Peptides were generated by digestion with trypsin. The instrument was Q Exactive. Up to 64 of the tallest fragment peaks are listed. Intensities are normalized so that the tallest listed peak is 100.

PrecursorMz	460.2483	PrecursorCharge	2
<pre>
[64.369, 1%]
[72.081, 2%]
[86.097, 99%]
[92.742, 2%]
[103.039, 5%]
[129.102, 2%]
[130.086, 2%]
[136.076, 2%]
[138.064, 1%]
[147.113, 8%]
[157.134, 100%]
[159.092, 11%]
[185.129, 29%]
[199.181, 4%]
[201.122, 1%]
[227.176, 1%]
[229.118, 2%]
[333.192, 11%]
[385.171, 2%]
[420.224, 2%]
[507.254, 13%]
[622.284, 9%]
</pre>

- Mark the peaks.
  147.113 = y1, 333.192 = y2, 420.224 = y3, 507.254 = y4, 622.284 = y5, 185.129 = b2, 129.102 = y1-H2O, 130.086 = y1-NH3, 157.134 = a2, 199.181 = internal-LL-CO, 201.122 = internal-LD-CO, 227.176 = internal-LL, 229.118 = internal-LD, 86.097 = imm(L/I), 159.092 = imm(W)

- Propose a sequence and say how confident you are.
  ALLDSSWK, very high